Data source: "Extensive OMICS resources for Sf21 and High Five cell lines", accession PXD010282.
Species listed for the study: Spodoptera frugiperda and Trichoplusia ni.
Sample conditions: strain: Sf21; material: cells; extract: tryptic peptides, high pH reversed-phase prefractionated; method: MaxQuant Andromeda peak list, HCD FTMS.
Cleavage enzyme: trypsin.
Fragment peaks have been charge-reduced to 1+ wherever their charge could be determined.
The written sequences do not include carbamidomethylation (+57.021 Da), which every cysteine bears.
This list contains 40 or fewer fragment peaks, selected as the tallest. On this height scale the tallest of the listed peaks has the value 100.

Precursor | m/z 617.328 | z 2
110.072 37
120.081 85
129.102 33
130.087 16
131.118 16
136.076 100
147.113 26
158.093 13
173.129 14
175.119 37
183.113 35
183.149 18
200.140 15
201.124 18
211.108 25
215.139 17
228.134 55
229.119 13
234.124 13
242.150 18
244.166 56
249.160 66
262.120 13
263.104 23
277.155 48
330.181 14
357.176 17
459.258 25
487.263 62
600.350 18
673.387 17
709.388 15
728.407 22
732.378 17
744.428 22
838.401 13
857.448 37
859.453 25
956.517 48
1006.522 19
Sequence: LNFDATISQPK
Reliability: 0.99
Elemental formula: C55H88N14O18
Matched intensity: 35%
Precursor neutral mass: 1232.641 Da
Residues whose order the peaks leave open: L1-N2, T6-I7, S8-Q9
Peak assignments: 120.081 (imm(F)) | 244.166 (y2) | 228.134 (b2) | 129.102 (y1-18) | 147.113 (y1) | 859.453 (y8) | 211.108 (b2-17) | 459.258 (y4) | 744.428 (y7) | 1006.522 (y9) | 673.387 (y6) | 130.087 (y1-17) | 200.140 (a2)